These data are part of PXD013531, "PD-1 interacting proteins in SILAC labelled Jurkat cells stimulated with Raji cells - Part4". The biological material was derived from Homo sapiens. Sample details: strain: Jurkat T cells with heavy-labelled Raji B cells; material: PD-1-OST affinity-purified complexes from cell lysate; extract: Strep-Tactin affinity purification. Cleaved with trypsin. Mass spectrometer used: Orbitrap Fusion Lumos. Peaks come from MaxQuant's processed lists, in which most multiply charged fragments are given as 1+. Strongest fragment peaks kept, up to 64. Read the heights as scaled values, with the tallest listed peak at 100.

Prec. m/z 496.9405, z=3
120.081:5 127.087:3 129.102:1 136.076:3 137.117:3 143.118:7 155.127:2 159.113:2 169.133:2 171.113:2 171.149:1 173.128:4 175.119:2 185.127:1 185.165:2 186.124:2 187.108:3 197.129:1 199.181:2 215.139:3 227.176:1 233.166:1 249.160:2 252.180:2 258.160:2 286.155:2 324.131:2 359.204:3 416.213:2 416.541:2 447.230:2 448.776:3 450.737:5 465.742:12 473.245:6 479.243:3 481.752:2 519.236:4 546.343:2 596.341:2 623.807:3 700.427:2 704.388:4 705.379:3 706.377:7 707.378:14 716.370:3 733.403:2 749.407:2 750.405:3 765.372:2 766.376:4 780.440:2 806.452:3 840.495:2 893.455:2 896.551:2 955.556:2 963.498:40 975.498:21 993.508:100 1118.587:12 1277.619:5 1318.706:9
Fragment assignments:
| m/z | ion |
|---|---|
| 155.127 | y1 +K[+8.0142] |
| 704.388 | y6 |
| 840.495 | y7 +K[+8.0142] |
| 1118.587 | y9 +YD |
| 1318.706 | y11 +TV |
| 171.113 | b2 +AV |
| 137.117 | y1-H2O |
| 143.118 | a2 |
| 120.081 | immonium F |
| 136.076 | immonium Y |
| 705.379 | y6 13C |
Putative peptide: AVTVYDK[+8.0142]PASFFK[+8.0142] [85%]; or other [15%]
Modifications: a heavy SILAC label on K7 and a heavy SILAC label on K13
Formula: C59[13C]12H105N11[15N]4O19
Monoisotopic mass: 1487.7995 Da
Intensity explained: 15%
Residues the ladder does not order: A1-V2, T3-V4, Y5-D6, P8-F12